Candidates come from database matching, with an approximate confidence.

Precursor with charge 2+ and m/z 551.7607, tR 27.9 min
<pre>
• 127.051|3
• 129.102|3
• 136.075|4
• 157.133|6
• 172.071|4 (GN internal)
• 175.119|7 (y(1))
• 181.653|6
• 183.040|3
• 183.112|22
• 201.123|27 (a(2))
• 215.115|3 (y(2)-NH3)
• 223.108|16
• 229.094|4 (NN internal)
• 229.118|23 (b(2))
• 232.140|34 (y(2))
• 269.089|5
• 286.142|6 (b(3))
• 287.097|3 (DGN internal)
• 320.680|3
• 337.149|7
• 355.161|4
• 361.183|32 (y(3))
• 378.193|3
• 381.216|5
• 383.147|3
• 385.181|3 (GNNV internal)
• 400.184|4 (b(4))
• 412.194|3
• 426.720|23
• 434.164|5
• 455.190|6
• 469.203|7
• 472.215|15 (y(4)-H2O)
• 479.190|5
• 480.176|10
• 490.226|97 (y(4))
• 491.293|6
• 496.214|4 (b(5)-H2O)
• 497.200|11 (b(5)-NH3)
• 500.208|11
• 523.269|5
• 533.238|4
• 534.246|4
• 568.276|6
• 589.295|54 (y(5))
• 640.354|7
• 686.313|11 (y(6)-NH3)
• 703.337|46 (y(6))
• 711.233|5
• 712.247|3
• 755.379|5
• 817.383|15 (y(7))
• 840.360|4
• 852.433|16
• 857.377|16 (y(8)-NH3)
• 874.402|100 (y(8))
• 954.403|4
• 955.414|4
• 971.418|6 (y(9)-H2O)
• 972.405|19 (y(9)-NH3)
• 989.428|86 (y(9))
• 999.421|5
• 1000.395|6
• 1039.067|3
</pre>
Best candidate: LDGNNVEEGR (99%)
Modifications: none | Theoretical neutral mass: 1101.5051 Da | Bonds covered: 9 of 9 | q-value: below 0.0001 | Protein match: Succinate--CoA ligase [ADP-forming] subunit beta (sucC, P9WGC5) | Organism: Mycobacterium tuberculosis | Residues whose order the peaks leave open: none

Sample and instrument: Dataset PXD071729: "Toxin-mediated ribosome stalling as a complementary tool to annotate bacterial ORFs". In terms of species, the sample is from Mycobacterium tuberculosis H37Rv. The digesting enzyme was trypsin. Mass spectrometer: Orbitrap Eclipse.